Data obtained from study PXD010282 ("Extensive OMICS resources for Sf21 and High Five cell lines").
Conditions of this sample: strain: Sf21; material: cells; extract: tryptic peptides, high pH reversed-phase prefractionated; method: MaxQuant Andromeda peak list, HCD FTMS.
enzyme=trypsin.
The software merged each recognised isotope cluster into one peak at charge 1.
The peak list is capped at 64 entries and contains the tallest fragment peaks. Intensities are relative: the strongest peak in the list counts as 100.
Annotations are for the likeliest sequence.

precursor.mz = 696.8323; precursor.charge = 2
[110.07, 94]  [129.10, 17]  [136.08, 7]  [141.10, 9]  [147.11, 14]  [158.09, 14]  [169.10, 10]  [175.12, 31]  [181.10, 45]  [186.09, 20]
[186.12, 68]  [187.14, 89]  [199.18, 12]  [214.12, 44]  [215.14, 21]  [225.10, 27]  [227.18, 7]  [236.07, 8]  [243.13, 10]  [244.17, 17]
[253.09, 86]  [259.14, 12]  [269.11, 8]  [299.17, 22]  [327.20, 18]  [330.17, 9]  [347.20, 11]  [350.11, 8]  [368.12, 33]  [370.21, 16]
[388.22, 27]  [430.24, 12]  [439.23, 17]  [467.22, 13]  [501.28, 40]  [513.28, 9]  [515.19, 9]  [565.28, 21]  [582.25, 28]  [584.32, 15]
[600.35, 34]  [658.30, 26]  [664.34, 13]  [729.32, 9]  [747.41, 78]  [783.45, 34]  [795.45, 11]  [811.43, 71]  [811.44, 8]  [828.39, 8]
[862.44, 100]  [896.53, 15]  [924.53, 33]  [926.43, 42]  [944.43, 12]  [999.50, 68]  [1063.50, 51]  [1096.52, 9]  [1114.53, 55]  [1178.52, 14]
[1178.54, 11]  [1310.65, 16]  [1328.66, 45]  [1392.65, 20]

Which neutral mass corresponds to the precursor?
1391.650 Da = 2 × (m/z − 1.00728).

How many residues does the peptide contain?
A total of 12 residues.

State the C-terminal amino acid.
R, arginine.

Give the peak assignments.
y1 (175.12); y3 (347.20); y5 (565.28); y6 (664.34); y8 (926.43); y9 (1063.50); y10 (1178.52); b2 (215.14); b3 (330.17); b4 (467.22); b5 (582.25); b6 (729.32); b7 (828.39); y1-NH3 (158.09); y2-NH3 (259.14); y4-CH4SO (430.24); y5-CH4SO (501.28); y6-CH4SO (600.35); y7-CH4SO (747.41); y8-CH4SO (862.44); y9-CH4SO (999.50); y10-CH4SO (1114.53); a2 (187.14); a4 (439.23); p (1392.65); int(DHD) (368.12); int(DHDF) (515.19); Imm-H (110.07)

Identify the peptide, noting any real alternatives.
1) TLDHDFVAM[Oxidation]ATR [99%]

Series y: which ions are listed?
y1, y3, y5, y6, y8, y9 and y10.

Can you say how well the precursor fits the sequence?
m/z calculated: 696.8325. Resulting error: -0.2 ppm.